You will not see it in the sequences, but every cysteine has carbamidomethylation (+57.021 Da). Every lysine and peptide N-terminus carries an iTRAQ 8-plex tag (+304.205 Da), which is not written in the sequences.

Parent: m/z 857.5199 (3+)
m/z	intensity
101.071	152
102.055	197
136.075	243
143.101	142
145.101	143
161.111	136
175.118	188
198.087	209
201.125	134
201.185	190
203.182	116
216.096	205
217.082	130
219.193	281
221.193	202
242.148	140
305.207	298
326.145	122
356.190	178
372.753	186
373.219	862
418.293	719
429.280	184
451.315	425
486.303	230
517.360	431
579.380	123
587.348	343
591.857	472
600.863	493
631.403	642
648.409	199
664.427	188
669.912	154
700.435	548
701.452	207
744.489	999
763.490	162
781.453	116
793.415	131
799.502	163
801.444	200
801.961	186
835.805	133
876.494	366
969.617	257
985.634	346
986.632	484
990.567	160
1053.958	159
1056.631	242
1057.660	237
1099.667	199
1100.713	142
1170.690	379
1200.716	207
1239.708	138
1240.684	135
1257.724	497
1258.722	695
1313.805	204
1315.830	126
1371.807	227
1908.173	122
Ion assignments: 175.12 is y(1) +R; 373.22 is y(3) +PT; 486.30 is y(4) +L; 587.35 is y(5) +T; 700.44 is y(6) +I; 799.50 is y(7) +V; 969.62 is y(9) +IG; 1056.63 is y(10) +S; 1170.69 is y(11) +N; 1257.72 is y(12) +S; 418.29 is b(1) +I; 517.36 is b(2) +V; 631.40 is b(3) +N; 744.49 is b(4) +I; 985.63 is b(6) +LQ; 1099.67 is b(7) +N; 1200.72 is b(8) +T; 1313.81 is b(9) +L; 356.19 is y(3)-NH3; 1239.71 is y(12)-H2O; 1240.68 is y(12)-NH3; 198.09 is NT-H2O internal; 216.10 is NT internal; 242.15 is LQ internal; 101.07 is Imm-Q; 1258.72 is y(12) iso1
Best match: IVNILQNTLSNSIGVITLPTR (highly likely)
Chemical formula: C107[13C]7H200N31[15N]O34 | Precursor error: +10.4 ppm | Intensity explained: 54% | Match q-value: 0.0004 | Measured neutral mass: 2569.538 Da

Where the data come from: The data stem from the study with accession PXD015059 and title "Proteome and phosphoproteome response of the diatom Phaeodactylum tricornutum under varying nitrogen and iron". The analysed material came from Phaeodactylum tricornutum. The sample: material: cells. The digestion used trypsin. Instrument = LTQ Orbitrap Velos.